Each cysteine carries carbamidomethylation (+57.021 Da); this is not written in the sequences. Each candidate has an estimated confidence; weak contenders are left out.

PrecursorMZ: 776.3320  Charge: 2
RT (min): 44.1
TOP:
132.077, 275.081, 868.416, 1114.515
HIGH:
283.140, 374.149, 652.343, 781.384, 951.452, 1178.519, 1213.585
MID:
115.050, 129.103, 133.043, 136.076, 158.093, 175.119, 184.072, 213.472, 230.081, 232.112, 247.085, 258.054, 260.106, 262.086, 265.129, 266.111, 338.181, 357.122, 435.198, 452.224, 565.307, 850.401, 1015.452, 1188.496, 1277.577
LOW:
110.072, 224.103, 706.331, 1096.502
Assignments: y1 +R = 175.119 | y2 +Y = 338.181 | y3 +N = 452.224 | y4 +L = 565.307 | y5 +S = 652.343 | y6 +E = 781.384 | y7 +S = 868.416 | y8 +M[Oxidation] = 1015.452 | y9 +Y = 1178.519 | y10 +V = 1277.577 | b2 +NC = 275.081 | b3 +V = 374.149 | y1-NH3 = 158.093 | y3-NH3 = 435.198 | y7-H2O = 850.401 | y8-CH4SO = 951.452 | y9-CH4SO = 1114.515 | y10-CH4SO = 1213.585 | b2-NH3 = 258.054 | b3-NH3 = 357.122 | a2 = 247.085 | int CV-CO = 232.112 | int CV = 260.106 | imm. C(cam) = 133.043 | imm. Y = 136.076
Putative peptide: NCVYM[Oxidation]SESLNYR, 99%
Modified residues: oxidation on M5; Backbone bonds with an ion: 10 of 11; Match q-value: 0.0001; Measured neutral mass: 1550.649 Da

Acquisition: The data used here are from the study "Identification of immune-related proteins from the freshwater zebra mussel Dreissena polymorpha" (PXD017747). The biological material was derived from Dreissena polymorpha. Protease for the digest: trypsin. Instrument = Q Exactive HF.